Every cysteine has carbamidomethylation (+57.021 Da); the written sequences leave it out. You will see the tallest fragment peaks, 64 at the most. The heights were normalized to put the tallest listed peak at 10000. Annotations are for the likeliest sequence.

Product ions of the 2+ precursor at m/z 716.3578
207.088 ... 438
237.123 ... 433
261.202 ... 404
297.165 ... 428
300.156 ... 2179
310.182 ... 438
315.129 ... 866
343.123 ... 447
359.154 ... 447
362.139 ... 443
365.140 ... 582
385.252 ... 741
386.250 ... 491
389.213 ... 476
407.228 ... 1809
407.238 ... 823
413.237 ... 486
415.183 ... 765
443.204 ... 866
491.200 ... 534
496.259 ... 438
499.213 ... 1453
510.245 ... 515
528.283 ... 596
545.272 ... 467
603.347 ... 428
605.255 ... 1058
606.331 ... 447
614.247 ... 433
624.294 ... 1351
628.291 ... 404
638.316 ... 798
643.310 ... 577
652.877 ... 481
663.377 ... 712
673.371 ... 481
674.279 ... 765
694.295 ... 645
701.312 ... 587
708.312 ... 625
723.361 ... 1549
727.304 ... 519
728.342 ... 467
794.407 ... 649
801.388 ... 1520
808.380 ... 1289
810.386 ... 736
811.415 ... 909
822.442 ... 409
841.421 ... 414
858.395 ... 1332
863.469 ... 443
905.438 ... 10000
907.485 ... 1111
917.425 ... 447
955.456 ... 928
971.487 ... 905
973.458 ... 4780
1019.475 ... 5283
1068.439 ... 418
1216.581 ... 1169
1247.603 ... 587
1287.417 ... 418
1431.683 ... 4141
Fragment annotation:
300.156 b3
310.182 y2
407.228 y3
413.237 b4
499.213 PDSAQ internal
510.245 y9++
606.331 y5
624.294 y11++
808.380 y7
905.438 y8
1019.475 y9
1247.603 y11
Candidate sequences:
  AIDINPDSAQPYK (very high, 99%)
Formula: C63H98N16O22 | Mass error: -2.2 ppm | Share of listed intensity explained: 38% | Bond coverage: 8 of 12 | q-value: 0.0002 | Neutral mass: 1430.701 Da | Stretches of unproven order: A1-I2, D7-S8, A9-Q10, Y12-K13

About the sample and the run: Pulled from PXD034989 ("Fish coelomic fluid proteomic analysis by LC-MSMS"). Peptides were generated by digestion with trypsin. The mass spectrometer was timsTOF Pro.